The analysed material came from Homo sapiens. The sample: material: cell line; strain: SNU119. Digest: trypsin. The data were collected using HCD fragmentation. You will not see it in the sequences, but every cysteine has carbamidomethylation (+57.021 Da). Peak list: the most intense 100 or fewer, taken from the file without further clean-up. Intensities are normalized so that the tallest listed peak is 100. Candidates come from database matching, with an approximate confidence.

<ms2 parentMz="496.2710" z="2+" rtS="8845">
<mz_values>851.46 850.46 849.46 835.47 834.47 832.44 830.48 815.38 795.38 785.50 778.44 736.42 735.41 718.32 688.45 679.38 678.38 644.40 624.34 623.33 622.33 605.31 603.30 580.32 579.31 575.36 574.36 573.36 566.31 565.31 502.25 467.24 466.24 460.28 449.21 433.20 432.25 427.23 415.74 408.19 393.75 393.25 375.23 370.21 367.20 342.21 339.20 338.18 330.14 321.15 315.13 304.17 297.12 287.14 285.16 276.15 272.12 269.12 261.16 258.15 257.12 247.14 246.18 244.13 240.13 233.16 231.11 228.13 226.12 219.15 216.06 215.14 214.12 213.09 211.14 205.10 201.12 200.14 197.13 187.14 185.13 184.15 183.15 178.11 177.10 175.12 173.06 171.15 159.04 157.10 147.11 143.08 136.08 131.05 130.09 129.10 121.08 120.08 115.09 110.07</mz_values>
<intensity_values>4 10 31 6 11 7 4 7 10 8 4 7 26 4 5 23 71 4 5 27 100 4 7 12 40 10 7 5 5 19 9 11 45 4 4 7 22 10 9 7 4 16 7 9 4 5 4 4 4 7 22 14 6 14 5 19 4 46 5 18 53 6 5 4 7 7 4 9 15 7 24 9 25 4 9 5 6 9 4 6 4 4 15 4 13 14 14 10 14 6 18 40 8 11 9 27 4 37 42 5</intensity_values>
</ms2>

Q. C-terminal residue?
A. Arginine, symbol R.

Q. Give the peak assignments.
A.
  175.12 y1
  338.18 y2
  466.24 y4
  565.31 y5
  622.33 y6
  735.41 y7
  849.46 y8
  143.08 b1
  257.12 b2
  370.21 b3
  427.23 b4
  321.15 y2-NH3
  449.21 y4-NH3
  605.31 y6-NH3
  115.09 a1
  342.21 a3
  214.12 internal GVG
  228.13 internal VGA
  285.16 internal NLG
  136.08 imm Y
  467.24 y4 13C
  566.31 y5 13C
  623.33 y6 13C
  624.34 y6 13C2
  736.42 y7 13C
  850.46 y8 13C
  851.46 y8 13C2

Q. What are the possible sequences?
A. [+43.0058]-VNLGVGAYR - confident

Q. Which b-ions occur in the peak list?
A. b1, b2, b3 and b4.

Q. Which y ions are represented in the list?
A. y1, y2, y4, y5, y6, y7 and y8.